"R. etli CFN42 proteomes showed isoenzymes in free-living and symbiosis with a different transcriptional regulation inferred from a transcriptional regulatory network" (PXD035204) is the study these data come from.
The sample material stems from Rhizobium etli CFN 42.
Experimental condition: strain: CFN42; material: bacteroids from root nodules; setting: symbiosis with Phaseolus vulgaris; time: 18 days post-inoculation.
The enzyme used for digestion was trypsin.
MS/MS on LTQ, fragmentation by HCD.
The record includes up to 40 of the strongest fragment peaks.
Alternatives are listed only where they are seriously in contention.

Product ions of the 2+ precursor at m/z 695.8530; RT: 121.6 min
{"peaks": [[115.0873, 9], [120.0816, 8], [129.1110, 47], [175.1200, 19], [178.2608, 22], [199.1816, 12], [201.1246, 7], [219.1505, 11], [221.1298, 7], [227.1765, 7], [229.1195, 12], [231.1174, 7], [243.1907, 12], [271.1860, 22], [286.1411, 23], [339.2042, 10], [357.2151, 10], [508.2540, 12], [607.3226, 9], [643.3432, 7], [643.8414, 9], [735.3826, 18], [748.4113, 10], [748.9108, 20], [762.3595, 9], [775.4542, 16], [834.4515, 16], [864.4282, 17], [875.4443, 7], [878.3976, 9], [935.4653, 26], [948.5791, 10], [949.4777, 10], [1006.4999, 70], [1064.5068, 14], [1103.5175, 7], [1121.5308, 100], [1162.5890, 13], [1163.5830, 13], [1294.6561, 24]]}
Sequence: LDGVGDVQVFGER
Estimated confidence: 99%
Next best: none
Mods: none
Precursor error: +1.9 ppm
Explained intensity: 33%
Bonds covered: 9 of 12
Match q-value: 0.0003
Species: Rhizobium etli
Precursor neutral mass: 1389.691 Da
Fragment assignments:
ion	m/z
y1+	175.1200
y4+	508.2540
y5+	607.3226
y6+	735.3826
y7+	834.4515
y8+	949.4777
y9+	1006.4999
y11+	1162.5890
b2+	229.1195
b3+	286.1411
a2+	201.1246
imm(F)	120.0816
y11+ 13C	1163.5830